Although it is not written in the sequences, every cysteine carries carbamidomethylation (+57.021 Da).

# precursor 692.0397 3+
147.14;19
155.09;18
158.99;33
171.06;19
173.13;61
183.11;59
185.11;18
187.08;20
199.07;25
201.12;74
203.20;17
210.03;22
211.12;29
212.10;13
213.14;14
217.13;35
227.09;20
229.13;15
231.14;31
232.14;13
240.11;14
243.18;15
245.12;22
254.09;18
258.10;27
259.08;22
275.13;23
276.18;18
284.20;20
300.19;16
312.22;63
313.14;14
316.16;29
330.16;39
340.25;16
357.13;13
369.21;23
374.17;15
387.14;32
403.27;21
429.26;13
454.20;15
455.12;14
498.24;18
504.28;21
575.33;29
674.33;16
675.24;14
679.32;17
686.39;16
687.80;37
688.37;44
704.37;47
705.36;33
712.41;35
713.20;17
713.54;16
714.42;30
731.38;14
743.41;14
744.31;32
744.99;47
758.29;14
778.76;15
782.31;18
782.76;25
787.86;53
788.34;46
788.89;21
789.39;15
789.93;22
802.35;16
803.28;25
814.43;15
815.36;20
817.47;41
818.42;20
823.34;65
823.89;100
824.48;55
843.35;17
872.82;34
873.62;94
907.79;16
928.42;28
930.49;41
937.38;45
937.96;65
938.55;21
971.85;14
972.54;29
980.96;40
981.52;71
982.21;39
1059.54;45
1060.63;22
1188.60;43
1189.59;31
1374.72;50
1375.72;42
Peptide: LSEVASLWEELLEATKQK (prob. 0.99)
PTMs: none
Error: -1.0 ppm
Backbone bonds with an ion: 17 of 17
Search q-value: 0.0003
From protein: Spectrin alpha chain, erythrocytic 1 (SPTA1, P02549)
Taxon: Homo sapiens
Observed mass: 2073.097 Da
Stretches of unproven order: none
Ion assignments: 823.89 is y_14(2+), 201.12 is b_2, 937.96 is y_16(2+), 173.13 is a_2, 183.11 is b_2-H2O, 787.86 is y_13(2+), 1374.72 is y_11, 704.37 is y_6, 1059.54 is y_9, 1188.60 is y_10, 1375.72 is y_11 13C, 817.47 is y_7, 930.49 is y_8, 980.96 is y_17(2+), 330.16 is b_3, 687.80 is y_11(2+), 872.82 is y_15(2+), 158.99 is imm(W), 744.31 is y_12(2+), 1189.59 is y_10 13C, 575.33 is y_5, 258.10 is y_2-NH3, 275.13 is y_2, 1060.63 is y_9 13C, 504.28 is y_4, 403.27 is y_3, 818.42 is y_7 13C, 147.14 is y_1, 429.26 is b_4

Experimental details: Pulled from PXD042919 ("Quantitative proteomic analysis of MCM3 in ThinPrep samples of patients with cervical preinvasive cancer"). The analysed material came from Homo sapiens. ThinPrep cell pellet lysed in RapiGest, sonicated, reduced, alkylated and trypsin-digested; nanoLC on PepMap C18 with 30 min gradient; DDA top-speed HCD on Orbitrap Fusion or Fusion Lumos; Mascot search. Conditions of this sample: material: cervical cytology cells (ThinPrep liquid-based sample); method: Orbitrap Fusion Lumos, DDA. Protease used: trypsin. Fragment tolerance: 0.5 m/z.